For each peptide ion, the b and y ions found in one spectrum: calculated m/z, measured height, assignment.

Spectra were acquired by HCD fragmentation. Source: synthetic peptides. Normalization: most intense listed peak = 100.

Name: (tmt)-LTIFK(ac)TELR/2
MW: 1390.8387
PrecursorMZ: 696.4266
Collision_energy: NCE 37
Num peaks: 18
175.119 60 y(1)
288.203 100 y(2)
343.254 55 b(1)
417.246 6 y(3)
418.237 1 y(6)²⁺
437.784 8 b(5)²⁺
444.302 40 b(2)
488.307 8 b(6)²⁺
518.293 7 y(4)
557.386 40 b(3)
688.399 13 y(5)
704.454 43 b(4)
835.467 23 y(6)
874.560 32 b(5)
948.551 18 y(7)
975.608 13 b(6)
1049.599 56 y(8)
1104.650 25 b(7)

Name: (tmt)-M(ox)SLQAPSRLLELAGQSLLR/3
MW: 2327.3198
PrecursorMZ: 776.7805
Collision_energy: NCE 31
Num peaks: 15
175.119 100 y(1)
558.805 33 b(8)²⁺
673.399 33 y(6)
736.411 67 b(11)²⁺
744.436 67 y(7)
828.471 33 b(13)²⁺
857.520 100 y(8)
933.052 100 y(17)²⁺
964.527 33 b(16)²⁺
976.568 100 y(18)²⁺
986.563 33 y(9)
1021.069 33 b(17)²⁺
1077.611 33 b(18)²⁺
1099.647 33 y(10)
1212.731 33 y(11)

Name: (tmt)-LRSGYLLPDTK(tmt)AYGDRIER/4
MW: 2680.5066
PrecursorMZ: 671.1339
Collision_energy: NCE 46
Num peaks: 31
175.119 100 y(1)
250.181 12 b(2)²⁺
287.177 19 y(4)²⁺
293.697 3 b(3)²⁺
304.162 9 y(2)
322.208 14 b(4)²⁺
343.254 16 b(1)
344.690 1 y(5)²⁺
373.201 2 y(6)²⁺
403.740 32 b(5)²⁺
417.246 29 y(3)
454.733 1 y(7)²⁺
460.282 29 b(6)²⁺
479.939 6 y(10)³⁺
490.251 3 y(8)²⁺
499.355 5 b(2)
516.824 15 b(7)²⁺
550.632 2 y(12)³⁺
568.347 2 b(11)³⁺
573.347 10 y(4)
588.326 2 y(13)³⁺
622.864 8 b(9)²⁺
643.409 8 b(4)
646.380 2 b(13)³⁺
673.388 1 b(10)²⁺
680.376 1 y(15)³⁺
719.404 4 y(10)²⁺
806.472 18 b(5)
825.444 3 y(12)²⁺
1032.640 4 b(7)
1244.720 4 b(9)